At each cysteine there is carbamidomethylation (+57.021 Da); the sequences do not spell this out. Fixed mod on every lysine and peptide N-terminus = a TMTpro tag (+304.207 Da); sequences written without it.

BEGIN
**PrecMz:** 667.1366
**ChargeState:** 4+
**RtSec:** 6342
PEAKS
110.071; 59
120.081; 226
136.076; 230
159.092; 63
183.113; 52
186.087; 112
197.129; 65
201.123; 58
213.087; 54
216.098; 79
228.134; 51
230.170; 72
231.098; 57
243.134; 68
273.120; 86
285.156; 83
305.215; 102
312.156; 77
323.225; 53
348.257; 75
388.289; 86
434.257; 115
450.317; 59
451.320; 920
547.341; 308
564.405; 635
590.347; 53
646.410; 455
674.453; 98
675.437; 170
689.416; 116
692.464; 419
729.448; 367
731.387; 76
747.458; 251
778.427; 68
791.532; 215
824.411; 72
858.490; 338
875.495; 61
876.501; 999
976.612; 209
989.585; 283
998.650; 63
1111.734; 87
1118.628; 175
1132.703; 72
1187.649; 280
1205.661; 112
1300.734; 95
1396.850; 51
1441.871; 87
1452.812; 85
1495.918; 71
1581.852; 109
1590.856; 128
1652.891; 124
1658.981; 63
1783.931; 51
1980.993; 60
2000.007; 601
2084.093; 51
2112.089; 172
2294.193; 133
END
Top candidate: EIVTEIESISQGVGQVQLK [very strong, 99%]
PTMs: only the fixed ones
Mass error: -0.8 ppm
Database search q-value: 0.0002
From protein: protein-serine/threonine phosphatase (Ssh2, A0ABK0L091)
Position in protein: 778-796
Organism: Rattus norvegicus
Measured neutral mass: 2664.517 Da
Explained peaks:
* 451.320 = y1
* 564.405 = y2
* 692.464 = y3
* 791.532 = y4
* 976.612 = y6
* 1132.703 = y8
* 434.257 = b1
* 547.341 = b2
* 646.410 = b3
* 747.458 = b4
* 876.501 = b5
* 989.585 = b6
* 1118.628 = b7
* 1205.661 = b8
* 1590.856 = b12
* 674.453 = y3-H2O
* 675.437 = y3-NH3
* 729.448 = b4-H2O
* 858.490 = b5-H2O
* 1187.649 = b8-H2O
* 1300.734 = b9-H2O
* 183.113 = VT-H2O internal
* 186.087 = QG internal
* 201.123 = VT internal
* 213.087 = TE-H2O internal
* 216.098 = SQ internal
* 228.134 = QV internal
* 231.098 = TE internal
* 243.134 = EI internal
* 273.120 = SQG internal
* 285.156 = QGV internal
* 305.215 = whole tag

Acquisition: Taxonomy: Rattus norvegicus. Experimental condition: material: hippocampus; time: young adult (8 weeks old at start); tmt mix: ethanol gavage and water gavage rats; fraction: 3. The digest was prepared with trypsin. What were the spectra measured on? Q Exactive HF.